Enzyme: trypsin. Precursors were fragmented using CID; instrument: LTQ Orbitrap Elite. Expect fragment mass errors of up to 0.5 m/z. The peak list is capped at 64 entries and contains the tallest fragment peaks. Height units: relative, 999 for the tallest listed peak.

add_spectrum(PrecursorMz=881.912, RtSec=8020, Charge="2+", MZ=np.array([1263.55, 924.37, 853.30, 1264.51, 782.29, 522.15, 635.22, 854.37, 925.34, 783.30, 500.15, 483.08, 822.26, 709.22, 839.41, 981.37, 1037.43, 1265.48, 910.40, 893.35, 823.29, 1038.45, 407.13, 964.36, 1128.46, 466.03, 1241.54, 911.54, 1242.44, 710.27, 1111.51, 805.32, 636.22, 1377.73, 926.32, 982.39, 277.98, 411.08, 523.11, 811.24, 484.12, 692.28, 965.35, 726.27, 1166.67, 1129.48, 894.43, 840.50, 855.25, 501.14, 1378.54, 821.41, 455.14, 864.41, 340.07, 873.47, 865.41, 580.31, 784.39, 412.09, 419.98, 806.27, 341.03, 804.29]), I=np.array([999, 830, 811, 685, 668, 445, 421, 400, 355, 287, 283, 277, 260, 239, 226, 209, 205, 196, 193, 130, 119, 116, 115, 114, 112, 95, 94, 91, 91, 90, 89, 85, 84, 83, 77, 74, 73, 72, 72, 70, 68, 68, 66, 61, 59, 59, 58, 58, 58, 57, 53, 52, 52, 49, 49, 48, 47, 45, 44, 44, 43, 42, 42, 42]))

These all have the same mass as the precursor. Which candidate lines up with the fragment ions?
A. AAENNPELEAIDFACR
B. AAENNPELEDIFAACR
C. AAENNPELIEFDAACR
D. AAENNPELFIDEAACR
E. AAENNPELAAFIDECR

E, i.e. AAENNPELAAFIDECR.

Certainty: 99%
Interpreted peaks: y2 277.98, y3 407.13, b5-17 483.08, b5-17 iso1 484.12, b5 500.15, b5 iso1 501.14, y4 522.15, y4 iso1 523.11, b6-17 580.31, y5 635.22, y5 iso1 636.22, b7-17 709.22, b7-17 iso1 710.27, b7 726.27, y6 782.29, y6 iso1 783.30, b8-18 821.41, b8-17 822.26, b8-17 iso1 823.29, b8 839.41, b8 iso1 840.50, y7 853.30, y7 iso1 854.37, b9-17 893.35, b9-17 iso1 894.43, b9 910.40, b9 iso1 911.54, y8 924.37, y8 iso1 925.34, b10-17 964.36, b10-17 iso1 965.35, b10 981.37, b10 iso1 982.39, y9 1037.43, y9 iso1 1038.45, b11-17 1111.51, b11 1128.46, b11 iso1 1129.48, b12 1241.54, b12 iso1 1242.44, y11 1263.55, y11 iso1 1264.51, y12 1377.73, y12 iso1 1378.54